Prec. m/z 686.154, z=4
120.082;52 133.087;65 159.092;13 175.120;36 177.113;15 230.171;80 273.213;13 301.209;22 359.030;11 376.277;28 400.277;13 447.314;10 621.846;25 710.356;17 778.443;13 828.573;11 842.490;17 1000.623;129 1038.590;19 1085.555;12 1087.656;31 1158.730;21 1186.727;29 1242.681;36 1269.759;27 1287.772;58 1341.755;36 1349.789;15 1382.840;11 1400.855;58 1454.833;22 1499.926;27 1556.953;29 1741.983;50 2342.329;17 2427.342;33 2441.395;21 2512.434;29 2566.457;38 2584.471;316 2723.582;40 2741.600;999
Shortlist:
  [+229.1629]-AVAK[+229.1629]GDSVTLVGFGSFSAGK[+229.1629]R - 99%
Chemical formula: C115[13C]12H208N29[15N]3O34
Monoisotopic mass: 2740.5844 Da
Share of listed intensity explained: 74%
Bond coverage: 12 of 20
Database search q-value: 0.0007
From protein: DNA-binding protein HU family (hupB3, Q0K1U9)
Location: 35-55
Stretches of unproven order: A3-K4, G5-D6, G14-K20
Interpreted peaks:
precursor	2741.600
b6	1000.623
cleaved tag	230.171
b9	1287.772
b10	1400.855
imm F	120.082
y15	1741.983
y11	1341.755
y10	1242.681
y1	175.120
b7	1087.656
b12	1556.953
b8	1186.727
b9-H2O	1269.759
b11	1499.926
y10^2	621.846
y12	1454.833
b1	301.209
y20	2441.395
a8	1158.730
y8	1038.590
y19	2342.329
b2	400.277
y13^2	778.443
a1	273.213
b10-H2O	1382.840
b4	828.573

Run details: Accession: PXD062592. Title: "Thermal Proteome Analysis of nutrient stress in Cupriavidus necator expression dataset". Source species: Cupriavidus necator H16. Conditions of this sample: strain: H16; material: cells. Digestion enzyme: trypsin. The instrument was Q Exactive. Charge deconvolution was applied to those fragments whose charge was readable.